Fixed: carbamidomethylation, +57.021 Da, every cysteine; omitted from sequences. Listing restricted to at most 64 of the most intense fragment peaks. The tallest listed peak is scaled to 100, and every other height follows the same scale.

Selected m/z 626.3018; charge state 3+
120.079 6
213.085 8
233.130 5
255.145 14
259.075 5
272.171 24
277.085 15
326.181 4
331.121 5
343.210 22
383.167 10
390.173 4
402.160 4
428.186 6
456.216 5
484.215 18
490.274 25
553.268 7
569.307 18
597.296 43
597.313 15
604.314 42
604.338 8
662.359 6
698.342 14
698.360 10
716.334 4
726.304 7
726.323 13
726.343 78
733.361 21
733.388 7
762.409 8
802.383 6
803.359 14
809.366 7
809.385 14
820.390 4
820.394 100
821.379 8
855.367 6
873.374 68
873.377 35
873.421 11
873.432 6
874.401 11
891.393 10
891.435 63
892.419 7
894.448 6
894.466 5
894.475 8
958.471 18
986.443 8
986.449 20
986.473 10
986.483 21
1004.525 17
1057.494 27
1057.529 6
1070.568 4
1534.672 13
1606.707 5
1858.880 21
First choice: (-17.03)-QRDTLEM(+15.99)IASENFAPR [near certain, 99%]
Elemental formula: C79H125N23O28S; Precursor error: +2.7 ppm; Explained intensity: 73%; Bonds covered: 12 of 15; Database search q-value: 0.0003; Residues the ladder does not order: Q1-D3, P15-R16
What each peak is:
ion	m/z
imm. F	120.079
y2-NH3	255.145
internal-EM(+15.99)-H2O	259.075
y2	272.171
internal-EM(+15.99)	277.085
y3-NH3	326.181
internal-SEN	331.121
y3	343.210
b3	383.167
internal-LEM(+15.99)	390.173
internal-ASEN	402.160
b7-H2O^2+	428.186
a4	456.216
b4	484.215
y4	490.274
a5	569.307
b5	597.296
y5	604.314
a6	698.342
y6-NH3	716.334
b6	726.343
y6	733.361
y7-H2O	802.383
b14^2+	803.359
b7-CH4SO	809.385
y7	820.394
b7-H2O	855.367
b7	873.377
y8-H2O	873.421
y8-NH3	874.401
y8	891.435
a8	958.471
b8	986.449
y9-H2O	986.483
y9	1004.525
b9	1057.494
b13	1534.672

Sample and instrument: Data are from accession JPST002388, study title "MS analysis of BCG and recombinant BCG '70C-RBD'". Protease used: trypsin. Which instrument? TripleTOF 5600.